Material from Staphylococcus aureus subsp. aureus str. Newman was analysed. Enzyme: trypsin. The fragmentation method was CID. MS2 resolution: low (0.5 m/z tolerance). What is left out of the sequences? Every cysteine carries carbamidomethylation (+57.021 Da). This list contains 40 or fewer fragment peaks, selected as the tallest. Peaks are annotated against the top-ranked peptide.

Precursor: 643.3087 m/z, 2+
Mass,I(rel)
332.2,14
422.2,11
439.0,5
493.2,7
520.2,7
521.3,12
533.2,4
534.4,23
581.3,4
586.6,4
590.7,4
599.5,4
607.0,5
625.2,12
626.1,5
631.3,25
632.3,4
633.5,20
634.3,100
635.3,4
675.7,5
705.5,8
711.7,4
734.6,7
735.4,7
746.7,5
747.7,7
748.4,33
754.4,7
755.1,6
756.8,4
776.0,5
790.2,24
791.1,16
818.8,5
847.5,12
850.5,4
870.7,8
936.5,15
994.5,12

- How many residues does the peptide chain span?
  A total of 10 residues.

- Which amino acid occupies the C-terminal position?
  It is arginine (R).

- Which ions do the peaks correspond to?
  332.2 = y2 | 534.4 = y4 | 633.5 = y5 | 748.4 = y6 | 847.5 = y7 | 994.5 = y8 | 422.2 = b3-NH3 | 520.2 = b4-H2O | 521.3 = b4-NH3 | 735.4 = b6-NH3 | 936.5 = b8-H2O | 634.3 = precursor-H2O^2+

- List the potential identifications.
  QYFVDVSDFR(+10.01) (99%)

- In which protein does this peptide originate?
  Uncharacterized protein (NWMN_0191, A0A0H3K6H8), residues 448 to 457.

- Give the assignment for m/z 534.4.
  m/z 534.4 is due to y4, that is, the last 4 residues (SDFR), charge 1+.

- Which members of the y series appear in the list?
  y2, y4, y5, y6, y7 and y8.

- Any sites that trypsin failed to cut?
  Zero.